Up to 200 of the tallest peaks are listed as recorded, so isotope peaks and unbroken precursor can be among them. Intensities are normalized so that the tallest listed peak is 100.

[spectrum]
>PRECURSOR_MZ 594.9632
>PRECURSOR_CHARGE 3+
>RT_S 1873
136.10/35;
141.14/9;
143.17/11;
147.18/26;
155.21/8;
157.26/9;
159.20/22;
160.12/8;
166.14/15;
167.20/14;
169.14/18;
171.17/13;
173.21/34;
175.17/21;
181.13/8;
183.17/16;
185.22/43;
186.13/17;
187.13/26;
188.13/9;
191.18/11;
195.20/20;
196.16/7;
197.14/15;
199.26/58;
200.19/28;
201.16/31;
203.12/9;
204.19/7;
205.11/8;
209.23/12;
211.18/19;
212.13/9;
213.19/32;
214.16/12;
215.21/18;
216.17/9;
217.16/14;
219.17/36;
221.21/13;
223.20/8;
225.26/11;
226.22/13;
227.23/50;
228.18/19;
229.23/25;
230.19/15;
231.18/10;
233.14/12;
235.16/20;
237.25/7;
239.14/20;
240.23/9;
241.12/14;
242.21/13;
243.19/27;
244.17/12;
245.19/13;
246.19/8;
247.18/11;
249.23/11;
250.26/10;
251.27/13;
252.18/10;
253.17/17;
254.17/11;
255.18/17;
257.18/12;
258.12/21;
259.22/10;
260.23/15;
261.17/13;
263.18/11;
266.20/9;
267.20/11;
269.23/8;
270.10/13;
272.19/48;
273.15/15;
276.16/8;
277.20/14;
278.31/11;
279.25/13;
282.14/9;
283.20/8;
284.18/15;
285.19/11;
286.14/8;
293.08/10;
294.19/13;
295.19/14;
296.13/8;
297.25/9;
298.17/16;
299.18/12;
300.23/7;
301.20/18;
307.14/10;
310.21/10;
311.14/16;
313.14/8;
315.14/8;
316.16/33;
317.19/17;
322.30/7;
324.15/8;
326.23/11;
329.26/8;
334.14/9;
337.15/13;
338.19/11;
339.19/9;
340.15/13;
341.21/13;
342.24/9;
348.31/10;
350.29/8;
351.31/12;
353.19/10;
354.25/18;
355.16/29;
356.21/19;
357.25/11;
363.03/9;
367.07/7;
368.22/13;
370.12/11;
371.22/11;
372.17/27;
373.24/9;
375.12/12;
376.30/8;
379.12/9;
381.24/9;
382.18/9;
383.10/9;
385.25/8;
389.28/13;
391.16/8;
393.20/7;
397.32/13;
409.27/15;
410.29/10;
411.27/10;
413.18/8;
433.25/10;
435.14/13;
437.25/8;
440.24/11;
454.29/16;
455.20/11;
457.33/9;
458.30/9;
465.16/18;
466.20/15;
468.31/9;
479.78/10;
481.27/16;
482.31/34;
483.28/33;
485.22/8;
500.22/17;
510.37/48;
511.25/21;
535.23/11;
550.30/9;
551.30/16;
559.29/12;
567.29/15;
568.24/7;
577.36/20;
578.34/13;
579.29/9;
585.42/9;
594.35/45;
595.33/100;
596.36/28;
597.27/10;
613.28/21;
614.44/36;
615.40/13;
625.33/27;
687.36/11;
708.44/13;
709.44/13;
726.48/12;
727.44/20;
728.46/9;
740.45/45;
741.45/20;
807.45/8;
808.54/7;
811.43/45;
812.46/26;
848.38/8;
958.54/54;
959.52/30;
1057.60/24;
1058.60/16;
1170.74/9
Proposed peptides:
1. QENQLIVFADDTHPR - 99%
Mods: none | Elemental formula: C77H119N23O26 | Monoisotopic mass: 1781.8697 Da | Mass error: -1.1 ppm | Explained intensity: 18% | Protein's organism: Apis mellifera | Observed mass: 1781.868 Da | Order not fixed by the main ion series: Q1-E2
Fragment ions: 175.17 y1; 258.12 b2; 272.19 y2; 372.17 b3; 373.24 b3 isotope; 409.27 y3; 479.78 y8++; 500.22 b4; 510.37 y4; 511.25 y4 isotope; 613.28 b5; 625.33 y5; 708.44 b6-H2O; 709.44 b6-NH3; 726.48 b6; 740.45 y6; 741.45 y6 isotope; 811.43 y7; 812.46 y7 isotope; 958.54 y8; 959.52 y8 isotope; 1057.60 y9; 1058.60 y9 isotope

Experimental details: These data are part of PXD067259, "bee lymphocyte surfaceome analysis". The specimen is from Apis mellifera. Conditions of this sample: material: hemocytes; extract: cell-surface tryptic shaving peptides. Digestion protease: trypsin. Fragmentation was carried out by HCD, with Orbitrap Exploris 240 as the instrument. MS2 resolution: low (0.5 m/z tolerance).